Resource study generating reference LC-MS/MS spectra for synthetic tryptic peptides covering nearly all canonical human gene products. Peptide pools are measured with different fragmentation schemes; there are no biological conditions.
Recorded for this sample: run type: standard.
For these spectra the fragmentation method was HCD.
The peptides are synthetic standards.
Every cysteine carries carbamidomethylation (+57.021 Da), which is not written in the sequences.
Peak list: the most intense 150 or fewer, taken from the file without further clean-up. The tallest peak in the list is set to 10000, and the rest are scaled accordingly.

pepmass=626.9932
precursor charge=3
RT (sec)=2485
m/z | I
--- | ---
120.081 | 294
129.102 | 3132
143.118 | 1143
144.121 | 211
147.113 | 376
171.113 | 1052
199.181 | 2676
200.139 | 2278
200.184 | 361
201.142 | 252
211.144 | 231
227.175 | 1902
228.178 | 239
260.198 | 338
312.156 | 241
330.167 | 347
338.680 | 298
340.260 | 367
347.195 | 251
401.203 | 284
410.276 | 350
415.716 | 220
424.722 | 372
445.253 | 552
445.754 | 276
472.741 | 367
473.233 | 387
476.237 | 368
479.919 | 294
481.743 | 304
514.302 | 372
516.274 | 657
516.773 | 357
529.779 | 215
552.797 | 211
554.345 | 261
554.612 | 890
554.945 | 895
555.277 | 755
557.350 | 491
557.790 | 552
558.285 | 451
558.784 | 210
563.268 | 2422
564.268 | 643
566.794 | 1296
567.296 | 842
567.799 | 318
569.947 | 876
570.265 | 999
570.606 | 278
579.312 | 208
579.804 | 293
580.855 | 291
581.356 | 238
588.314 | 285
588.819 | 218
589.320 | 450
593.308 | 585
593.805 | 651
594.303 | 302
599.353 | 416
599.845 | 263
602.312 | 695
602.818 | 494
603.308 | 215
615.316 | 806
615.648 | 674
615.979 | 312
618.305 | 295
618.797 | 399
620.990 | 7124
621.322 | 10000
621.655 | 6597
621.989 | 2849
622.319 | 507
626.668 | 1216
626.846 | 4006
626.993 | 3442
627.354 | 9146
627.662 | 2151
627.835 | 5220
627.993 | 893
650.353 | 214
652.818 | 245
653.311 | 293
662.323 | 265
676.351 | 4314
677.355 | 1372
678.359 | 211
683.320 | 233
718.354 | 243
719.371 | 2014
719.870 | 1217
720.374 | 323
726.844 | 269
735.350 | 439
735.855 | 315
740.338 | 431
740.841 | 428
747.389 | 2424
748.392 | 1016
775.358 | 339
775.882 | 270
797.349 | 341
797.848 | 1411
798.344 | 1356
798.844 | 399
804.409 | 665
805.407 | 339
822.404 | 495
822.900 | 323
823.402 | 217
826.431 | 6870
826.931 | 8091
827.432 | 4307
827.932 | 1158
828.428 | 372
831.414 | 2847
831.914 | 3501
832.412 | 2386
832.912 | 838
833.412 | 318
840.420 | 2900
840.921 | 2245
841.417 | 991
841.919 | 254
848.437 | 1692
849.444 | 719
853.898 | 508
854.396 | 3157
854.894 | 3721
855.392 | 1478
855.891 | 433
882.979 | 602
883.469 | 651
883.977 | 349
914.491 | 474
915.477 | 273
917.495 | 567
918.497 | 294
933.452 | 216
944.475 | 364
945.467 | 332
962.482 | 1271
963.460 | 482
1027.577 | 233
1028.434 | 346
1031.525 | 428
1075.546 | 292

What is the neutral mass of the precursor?
1877.958 Da = 3 × (m/z − 1.00728).

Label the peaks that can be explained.
immonium F (120.081), y1-H2O (129.102), y1 (147.113), b2 (200.139), b2 13C (201.142), PI internal (211.144), y3-NH3 (330.167), y6++ (338.680), y3 (347.195), ALSE internal (401.203), b4 (410.276), y8-H2O++ (415.716), y8++ (424.722), y9-H2O++ (472.741), y9-NH3++ (473.233), y4 (476.237), y9++ (481.743), b9++ (516.274), b9++ 13C (516.773), y10-NH3++ (529.779), b5 (557.350), b10-H2O++ (557.790), b10-NH3++ (558.285), b10-NH3++ 13C (558.784), y5 (563.268), y5 13C (564.268), b10++ (566.794), b10++ 13C (567.296), b10++ 13C2 (567.799), b11-H2O++ (593.308), b11-NH3++ (593.805), b11-NH3++ 13C (594.303), b11++ (602.312), b11++ 13C (602.818), y11++ (618.305), prec-H2O+++ (620.990), prec-NH3+++ (621.322), prec-NH3+++ 13C (621.655), prec-NH3+++ 13C2 (621.989), prec-NH3+++ 13C3 (622.319), prec+++ (626.993), y12-H2O++ (652.818), y12-NH3++ (653.311), y6 (676.351), y6 13C (677.355), y6 13C2 (678.359), y13-NH3++ (726.844), y13++ (735.350), y13++ 13C (735.855), y7 (747.389), y7 13C (748.392), b7 (804.409), b7 13C (805.407), y8-NH3 (831.414), y15-NH3++ (831.914), y15-NH3++ 13C (832.412), y15-NH3++ 13C2 (832.912), y15-NH3++ 13C3 (833.412), y15++ (840.420), y15++ 13C (840.921), y15++ 13C2 (841.417), y15++ 13C3 (841.919), y8 (848.437), y8 13C (849.444), b8 (917.495), b8 13C (918.497), y9-H2O (944.475), y9 (962.482), b9 (1031.525)

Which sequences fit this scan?
AKPIFSCLNTALSEAEK (very high, 99%)